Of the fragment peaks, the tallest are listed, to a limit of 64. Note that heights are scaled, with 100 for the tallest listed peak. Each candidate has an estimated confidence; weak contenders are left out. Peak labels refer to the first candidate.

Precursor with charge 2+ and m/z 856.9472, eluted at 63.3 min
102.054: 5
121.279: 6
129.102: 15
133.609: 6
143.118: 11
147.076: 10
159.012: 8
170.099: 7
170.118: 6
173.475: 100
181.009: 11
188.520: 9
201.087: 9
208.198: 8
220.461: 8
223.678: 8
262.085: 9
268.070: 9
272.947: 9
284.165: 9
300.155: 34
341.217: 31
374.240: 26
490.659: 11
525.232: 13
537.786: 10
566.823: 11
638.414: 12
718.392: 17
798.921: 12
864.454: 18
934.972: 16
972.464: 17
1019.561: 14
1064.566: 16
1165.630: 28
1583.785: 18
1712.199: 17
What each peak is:
ion	m/z
Imm-E	102.054
a2	143.118
y1	147.076
b3	300.155
y3	374.240
y7	864.454
y9	1064.566
y10	1165.630
Leading candidate: VAEFTTSLTNFQKVQ
Posterior probability: 0.90
Runners-up: none close
Mods: none
Matched intensity: 25%
Cleavages seen: 6 of 14
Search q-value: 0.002
Protein match: Syntaxin-7 (STX7, O15400)
Position in protein: 94-108
Taxon: Homo sapiens
Observed mass: 1711.880 Da

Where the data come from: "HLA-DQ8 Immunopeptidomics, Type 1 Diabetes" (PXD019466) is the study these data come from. The origin of the sample is Homo sapiens. Peptides presented by HLA-DQ8 were immunopurified from one EBV-transformed B lymphoblastoid cell line to identify linear, spliced and modified peptides. The design is a single sample split into HPLC fractions, with no comparison between conditions. Cells lysed, HLA-DQ purified with anti-DQ antibody (SPV-L3), peptides eluted with acetic acid, RP-HPLC fractionated, concatenated fractions analysed by nanoLC on Orbitrap Fusion, data-dependent acquisition. Sample details: material: B lymphoblastoid cells (EBV-transformed), HLA-DQ8 immunopurified peptides; extract: anti-HLA-DQ immunoaffinity, acid elution. No enzymatic digestion preceded the measurement of these peptides. These spectra were measured on Orbitrap Fusion.